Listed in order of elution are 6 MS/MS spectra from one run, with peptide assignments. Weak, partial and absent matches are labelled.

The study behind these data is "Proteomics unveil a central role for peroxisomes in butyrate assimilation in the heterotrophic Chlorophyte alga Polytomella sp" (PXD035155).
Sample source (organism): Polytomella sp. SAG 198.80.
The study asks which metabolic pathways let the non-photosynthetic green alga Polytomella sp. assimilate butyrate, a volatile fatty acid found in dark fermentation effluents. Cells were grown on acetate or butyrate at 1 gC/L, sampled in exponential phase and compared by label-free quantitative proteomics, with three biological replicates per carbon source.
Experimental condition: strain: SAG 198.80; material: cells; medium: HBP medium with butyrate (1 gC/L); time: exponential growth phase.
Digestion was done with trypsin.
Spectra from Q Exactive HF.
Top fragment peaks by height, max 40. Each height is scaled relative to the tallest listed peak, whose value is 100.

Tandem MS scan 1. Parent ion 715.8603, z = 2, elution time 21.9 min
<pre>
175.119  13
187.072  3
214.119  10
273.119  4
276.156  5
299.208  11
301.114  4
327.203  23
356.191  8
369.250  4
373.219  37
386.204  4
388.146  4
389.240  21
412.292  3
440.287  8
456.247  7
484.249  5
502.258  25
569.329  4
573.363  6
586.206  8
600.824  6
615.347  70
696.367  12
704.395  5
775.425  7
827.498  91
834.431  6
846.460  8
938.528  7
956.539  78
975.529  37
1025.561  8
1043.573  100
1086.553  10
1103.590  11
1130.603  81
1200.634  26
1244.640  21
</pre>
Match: DANSSELVLEPTR, almost certain
Fragment assignments:
175.12,y_1+
187.07,b_2+
273.12,a_3+
301.11,b_3+
356.19,y_3-NH3+
373.22,y_3+
388.15,b_4+
484.25,y_4-H2O+
502.26,y_4+
586.21,b_6-H2O+
615.35,y_5+
827.50,y_7+
938.53,y_8-H2O+
956.54,y_8+
1025.56,y_9-H2O+
1043.57,y_9+
1130.60,y_10+
1244.64,y_11+

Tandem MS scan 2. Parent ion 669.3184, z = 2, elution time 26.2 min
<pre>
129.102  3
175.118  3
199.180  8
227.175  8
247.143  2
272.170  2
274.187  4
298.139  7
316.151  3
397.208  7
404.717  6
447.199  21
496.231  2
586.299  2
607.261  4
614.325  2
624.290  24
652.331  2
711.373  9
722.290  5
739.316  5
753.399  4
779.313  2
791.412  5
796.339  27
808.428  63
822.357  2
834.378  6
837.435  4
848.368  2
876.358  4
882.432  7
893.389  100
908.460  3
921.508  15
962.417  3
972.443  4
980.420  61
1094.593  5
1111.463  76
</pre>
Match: LLMSPGDQC(+71.04)FR, more likely than not
Fragment assignments:
175.12,y_1+
199.18,a_2+
227.18,b_2+
447.20,y_7++
496.23,y_3+
607.26,y_4-NH3+
624.29,y_4+
722.29,y_5-NH3+
739.32,y_5+
779.31,y_6-NH3+
796.34,y_6+
876.36,y_7-NH3+
893.39,y_7+
962.42,y_8-H2O+
980.42,y_8+
1111.46,y_9+

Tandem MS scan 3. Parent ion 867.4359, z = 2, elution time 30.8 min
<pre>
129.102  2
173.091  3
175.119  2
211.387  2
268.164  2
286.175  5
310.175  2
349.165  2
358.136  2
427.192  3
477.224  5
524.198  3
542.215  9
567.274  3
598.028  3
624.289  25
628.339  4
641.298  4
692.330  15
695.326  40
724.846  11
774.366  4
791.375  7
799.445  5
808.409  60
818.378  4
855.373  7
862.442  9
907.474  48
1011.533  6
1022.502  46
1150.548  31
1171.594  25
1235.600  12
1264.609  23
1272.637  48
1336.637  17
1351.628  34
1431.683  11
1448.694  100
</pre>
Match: ATLPSNQDVLAFQC(+71.04)R, highly likely
Fragment assignments:
173.09,b_2+
175.12,y_1+
268.16,b_3-H2O+
286.18,b_3+
349.17,y_2+
358.14,internal NQD
427.19,internal PSNQ
477.22,y_3+
542.22,internal PSNQD
567.27,b_6-NH3+
624.29,y_4+
695.33,y_5+
724.85,y_12++
791.38,y_6-NH3+
808.41,y_6+
907.47,y_7+
1022.50,y_8+
1150.55,y_9+
1264.61,y_10+
1351.63,y_11+
1431.68,y_12-NH3+
1448.69,y_12+

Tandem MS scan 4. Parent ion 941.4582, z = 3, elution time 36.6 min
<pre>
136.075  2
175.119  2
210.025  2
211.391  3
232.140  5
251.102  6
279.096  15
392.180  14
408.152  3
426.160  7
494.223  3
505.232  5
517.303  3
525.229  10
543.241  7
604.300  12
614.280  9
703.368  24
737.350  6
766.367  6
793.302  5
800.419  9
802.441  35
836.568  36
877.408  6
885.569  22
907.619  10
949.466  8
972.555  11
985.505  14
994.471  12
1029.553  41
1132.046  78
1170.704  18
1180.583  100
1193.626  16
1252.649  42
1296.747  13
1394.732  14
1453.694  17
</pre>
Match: DYLAPPPSDKDVASC(+71.04)YGGIVVVSADGR, more likely than not
Fragment assignments:
136.08,imm. Y
175.12,y_1+
232.14,y_2+
251.10,a_2+
279.10,b_2+
392.18,b_3+
494.22,internal PPPSD
505.23,y_5+
543.24,internal PSDKD
604.30,y_6+
703.37,y_7+
802.44,y_8+
972.56,y_10+
1029.55,y_11+
1132.05,y_22++
1180.58,y_23++
1453.69,y_14+

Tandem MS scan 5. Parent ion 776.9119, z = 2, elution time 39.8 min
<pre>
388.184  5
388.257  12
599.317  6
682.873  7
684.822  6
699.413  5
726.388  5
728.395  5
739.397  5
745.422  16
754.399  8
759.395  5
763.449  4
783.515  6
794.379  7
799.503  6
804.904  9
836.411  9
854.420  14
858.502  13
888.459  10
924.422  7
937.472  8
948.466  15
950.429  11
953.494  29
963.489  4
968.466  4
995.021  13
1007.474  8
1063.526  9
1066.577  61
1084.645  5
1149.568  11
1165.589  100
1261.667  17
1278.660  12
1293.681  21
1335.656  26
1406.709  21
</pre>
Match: TSAQVLVDTIDLGAK plus a sodium ion in place of a proton (+21.982 Da), site not determined, highly likely
Fragment assignments:
388.18,b_4+
388.26,y_4+
682.87,y_13++
699.41,b_7+
726.39,y_14++
836.41,b_8+
854.42,y_8+
937.47,b_9+
953.49,y_9+
1066.58,y_10+
1165.59,b_11+
1278.66,b_12+
1293.68,y_12+
1335.66,b_13+
1406.71,b_14+

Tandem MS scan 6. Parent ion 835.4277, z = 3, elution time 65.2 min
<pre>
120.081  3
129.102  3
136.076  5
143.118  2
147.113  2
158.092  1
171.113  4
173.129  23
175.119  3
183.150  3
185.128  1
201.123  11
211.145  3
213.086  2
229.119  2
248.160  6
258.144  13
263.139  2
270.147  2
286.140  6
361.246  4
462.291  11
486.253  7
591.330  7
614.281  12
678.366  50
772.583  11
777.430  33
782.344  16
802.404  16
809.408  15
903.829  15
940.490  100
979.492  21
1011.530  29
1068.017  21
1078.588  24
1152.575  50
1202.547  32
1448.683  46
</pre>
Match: SLGLDLSTVAVETANAYVSETLTK + a sodium ion in place of a proton (+21.982 Da) (site open), highly likely
Fragment assignments:
129.10,y_1-H2O+
136.08,imm. Y
143.12,internal LG-CO
147.11,y_1+
171.11,internal LG
173.13,a_2+
201.12,b_2+
229.12,internal VE
248.16,y_2+
258.14,b_3+
263.14,internal YV
361.25,y_3+
462.29,y_4+
591.33,y_5+
678.37,y_6+
777.43,y_7+
809.41,b_8+
940.49,y_8+
979.49,b_10+
1011.53,y_9+
1078.59,b_11+
1152.58,y_22++